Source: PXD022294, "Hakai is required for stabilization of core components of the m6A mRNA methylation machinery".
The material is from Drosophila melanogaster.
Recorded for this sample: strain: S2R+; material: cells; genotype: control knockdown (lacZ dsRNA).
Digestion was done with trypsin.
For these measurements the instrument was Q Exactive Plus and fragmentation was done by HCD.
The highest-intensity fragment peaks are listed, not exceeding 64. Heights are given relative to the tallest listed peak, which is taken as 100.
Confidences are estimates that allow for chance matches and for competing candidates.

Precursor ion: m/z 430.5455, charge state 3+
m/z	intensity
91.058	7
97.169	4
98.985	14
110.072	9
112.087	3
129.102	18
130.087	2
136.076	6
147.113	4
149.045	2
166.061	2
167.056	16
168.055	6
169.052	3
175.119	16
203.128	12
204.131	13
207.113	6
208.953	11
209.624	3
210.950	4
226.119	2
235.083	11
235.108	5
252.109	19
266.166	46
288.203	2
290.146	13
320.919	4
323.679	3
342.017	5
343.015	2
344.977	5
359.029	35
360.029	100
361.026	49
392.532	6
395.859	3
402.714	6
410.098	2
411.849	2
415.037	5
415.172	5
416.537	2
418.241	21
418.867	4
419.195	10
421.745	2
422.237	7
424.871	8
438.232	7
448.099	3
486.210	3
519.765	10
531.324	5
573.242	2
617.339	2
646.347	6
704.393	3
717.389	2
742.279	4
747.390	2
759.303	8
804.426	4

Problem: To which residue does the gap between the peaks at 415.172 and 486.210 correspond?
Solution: Taking the difference yields 71.038, in agreement with alanine (A), residue mass 71.037.

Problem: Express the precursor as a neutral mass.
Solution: Result 1288.615 Da; calc: (m/z − 1.00728) × 3.

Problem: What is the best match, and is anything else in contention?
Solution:
#1 NHYASADIKDR, probability 0.99

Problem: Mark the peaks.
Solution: {"y4(2+)": 266.17, "y3": 418.24, "b2": 252.11, "y1": 175.12, "y2": 290.15, "b2-NH3": 235.08, "y9(2+)": 519.77, "immonium H": 110.07, "prec-NH3(3+)": 424.87, "b7": 759.30, "y8(2+)": 438.23, "immonium Y": 136.08, "y5": 646.35, "y7(2+)": 402.71, "y10(3+)": 392.53, "y4": 531.32, "b3": 415.17, "y7": 804.43, "b7-NH3": 742.28, "y5(2+)": 323.68, "b4": 486.21, "y3(2+)": 209.62, "immonium R-NH3": 112.09, "y6": 717.39, "b5": 573.24}